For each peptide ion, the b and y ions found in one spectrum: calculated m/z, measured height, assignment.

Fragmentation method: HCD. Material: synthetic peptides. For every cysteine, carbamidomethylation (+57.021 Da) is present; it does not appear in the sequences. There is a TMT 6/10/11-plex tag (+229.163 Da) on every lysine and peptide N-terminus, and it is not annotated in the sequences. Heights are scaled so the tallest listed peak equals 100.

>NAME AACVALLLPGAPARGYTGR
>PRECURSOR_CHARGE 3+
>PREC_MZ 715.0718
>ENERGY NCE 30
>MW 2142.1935
- (175.119, 29) "y1"
- (301.207, 30) "b1"
- (333.188, 2) "y3"
- (355.191, 2) "y6++"
- (372.244, 17) "b2"
- (439.236, 10) "y8++"
- (474.754, 3) "y9++"
- (496.251, 2) "y4"
- (503.265, 1) "y10++"
- (532.275, 15) "b3"
- (551.791, 77) "y11++"
- (553.273, 14) "y5"
- (608.333, 22) "y12++"
- (631.344, 25) "b4"
- (664.875, 16) "y13++"
- (702.381, 73) "b5"
- (721.417, 14) "y14++"
- (756.936, 31) "y15++"
- (795.971, 10) "b14++"
- (806.470, 17) "y16++"
- (815.465, 100) "b6"
- (877.464, 11) "y8"
- (886.485, 34) "y17++"
- (906.014, 3) "b16++"
- (922.004, 55) "y18++"
- (928.549, 78) "b7"
- (956.537, 5) "b17++"
- (985.048, 27) "b18++"
- (1005.522, 7) "y10"
- (1041.633, 43) "b8"
- (1102.575, 62) "y11"

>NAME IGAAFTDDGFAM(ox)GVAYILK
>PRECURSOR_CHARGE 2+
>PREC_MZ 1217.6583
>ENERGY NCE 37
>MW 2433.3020
- (343.254, 59) "b1"
- (376.276, 100) "y1"
- (400.276, 35) "b2"
- (471.313, 60) "b3"
- (489.360, 79) "y2"
- (542.350, 58) "b4"
- (602.444, 44) "y3"
- (689.418, 38) "b5"
- (765.507, 30) "y4"
- (790.466, 20) "b6"
- (836.544, 41) "y5"
- (905.493, 42) "b7"
- (935.613, 7) "y6"
- (992.634, 21) "y7"
- (1020.520, 58) "b8"
- (1077.541, 19) "b9"
- (1224.610, 18) "b10"
- (1295.647, 15) "b11"

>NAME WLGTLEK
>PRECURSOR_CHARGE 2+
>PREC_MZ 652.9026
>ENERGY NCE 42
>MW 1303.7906
- (376.276, 64) "y1"
- (416.250, 100) "b1"
- (505.318, 31) "y2"
- (529.334, 31) "b2"
- (586.355, 18) "b3"
- (618.402, 20) "y3"
- (687.403, 22) "b4"
- (719.450, 11) "y4"
- (776.472, 38) "y5"
- (800.487, 9) "b5"
- (889.556, 29) "y6"
- (929.529, 9) "b6"